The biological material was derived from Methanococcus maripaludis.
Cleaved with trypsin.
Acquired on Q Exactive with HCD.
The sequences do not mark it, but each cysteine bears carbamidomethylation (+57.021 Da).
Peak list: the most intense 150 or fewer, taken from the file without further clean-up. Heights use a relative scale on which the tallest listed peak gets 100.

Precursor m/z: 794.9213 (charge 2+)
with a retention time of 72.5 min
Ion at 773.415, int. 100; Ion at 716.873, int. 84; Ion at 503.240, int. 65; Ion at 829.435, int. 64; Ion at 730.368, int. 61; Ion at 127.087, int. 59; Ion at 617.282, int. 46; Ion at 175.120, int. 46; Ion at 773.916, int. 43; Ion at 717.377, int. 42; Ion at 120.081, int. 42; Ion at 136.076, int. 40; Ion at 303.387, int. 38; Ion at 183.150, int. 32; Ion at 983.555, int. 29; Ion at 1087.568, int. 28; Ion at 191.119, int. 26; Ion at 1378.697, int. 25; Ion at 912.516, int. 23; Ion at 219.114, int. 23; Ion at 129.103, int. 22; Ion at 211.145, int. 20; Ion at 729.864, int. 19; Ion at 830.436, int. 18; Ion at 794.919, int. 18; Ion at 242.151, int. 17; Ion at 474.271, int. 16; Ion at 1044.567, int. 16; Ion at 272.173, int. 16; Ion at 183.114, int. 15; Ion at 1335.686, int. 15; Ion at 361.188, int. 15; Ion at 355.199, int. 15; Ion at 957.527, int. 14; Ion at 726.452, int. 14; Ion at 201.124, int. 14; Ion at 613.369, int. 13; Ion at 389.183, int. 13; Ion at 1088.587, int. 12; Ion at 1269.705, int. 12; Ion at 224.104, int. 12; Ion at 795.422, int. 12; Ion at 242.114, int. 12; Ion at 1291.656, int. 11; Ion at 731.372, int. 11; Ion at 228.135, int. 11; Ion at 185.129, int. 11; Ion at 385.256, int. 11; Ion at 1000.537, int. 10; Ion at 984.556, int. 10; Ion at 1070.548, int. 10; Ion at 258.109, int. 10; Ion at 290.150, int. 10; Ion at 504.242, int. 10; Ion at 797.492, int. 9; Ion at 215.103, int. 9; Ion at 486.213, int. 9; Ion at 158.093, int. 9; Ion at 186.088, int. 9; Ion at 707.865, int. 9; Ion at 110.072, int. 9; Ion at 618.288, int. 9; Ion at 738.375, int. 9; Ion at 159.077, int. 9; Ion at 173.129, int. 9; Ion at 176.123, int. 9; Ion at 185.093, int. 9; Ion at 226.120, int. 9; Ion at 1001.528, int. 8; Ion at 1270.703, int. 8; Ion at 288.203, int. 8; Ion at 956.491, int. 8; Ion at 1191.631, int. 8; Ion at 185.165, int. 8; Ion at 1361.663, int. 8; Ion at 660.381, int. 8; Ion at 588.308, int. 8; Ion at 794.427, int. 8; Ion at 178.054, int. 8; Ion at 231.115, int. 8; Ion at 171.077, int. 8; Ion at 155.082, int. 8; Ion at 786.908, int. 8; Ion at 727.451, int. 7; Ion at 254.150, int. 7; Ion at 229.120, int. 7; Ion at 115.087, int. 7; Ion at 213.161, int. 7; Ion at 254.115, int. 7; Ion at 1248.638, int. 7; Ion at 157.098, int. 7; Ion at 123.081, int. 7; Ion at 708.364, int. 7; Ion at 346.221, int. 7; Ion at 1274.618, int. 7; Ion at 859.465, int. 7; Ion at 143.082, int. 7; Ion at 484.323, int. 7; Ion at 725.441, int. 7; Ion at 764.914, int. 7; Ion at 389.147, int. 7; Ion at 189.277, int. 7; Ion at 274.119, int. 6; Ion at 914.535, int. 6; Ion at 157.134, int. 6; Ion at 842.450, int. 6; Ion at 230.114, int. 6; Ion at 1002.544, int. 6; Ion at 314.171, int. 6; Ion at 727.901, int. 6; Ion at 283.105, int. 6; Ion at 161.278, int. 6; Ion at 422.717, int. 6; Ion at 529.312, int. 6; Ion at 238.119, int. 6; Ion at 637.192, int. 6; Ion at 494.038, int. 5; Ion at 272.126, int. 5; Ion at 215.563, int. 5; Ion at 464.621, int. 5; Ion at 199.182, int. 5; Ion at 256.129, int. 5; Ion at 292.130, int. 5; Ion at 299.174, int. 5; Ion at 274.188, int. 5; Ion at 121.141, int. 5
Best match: LPSGFSK[Carbamyl]VLNPACR [good, 85%]
Modifications: carbamylation on K7
Molecular formula: C69H113N21O20S
Monoisotopic mass: 1587.8191 Da
Explained intensity: 37%
Bonds covered: 11 of 13
Protein match: Large ribosomal subunit protein uL2 (rpl2, Q6LX08)
Residues: 144-157
Protein's organism: Methanococcus maripaludis
Neutral mass: 1587.828 Da
Residues whose order the peaks leave open: P11-C13
Peak assignments: 120.08 -> F immonium | 158.09 -> y1-NH3 | 175.12 -> y1 | 176.12 -> y1 13C | 183.15 -> a2 | 211.15 -> b2 | 224.10 -> internal PSG-H2O | 242.11 -> internal PSG | 274.12 -> internal SGF-H2O | 292.13 -> internal SGF | 355.20 -> b4 | 389.18 -> internal PSGF | 486.21 -> y4-NH3 | 503.24 -> y4 | 504.24 -> y4 13C | 617.28 -> y5 | 618.29 -> y5 13C | 707.87 -> b13++ | 708.36 -> b13++ 13C | 729.86 -> y13-NH3++ | 730.37 -> y6 | 731.37 -> y6 13C | 738.38 -> y13++ | 794.92 -> precursor++ | 795.42 -> precursor++ 13C | 829.44 -> y7 | 830.44 -> y7 13C | 842.45 -> b8-NH3 | 859.47 -> b8 | 1000.54 -> y8 | 1070.55 -> y9-NH3 | 1087.57 -> y9 | 1274.62 -> y11-NH3 | 1291.66 -> y11 | 1361.66 -> y12-NH3 | 1378.70 -> y12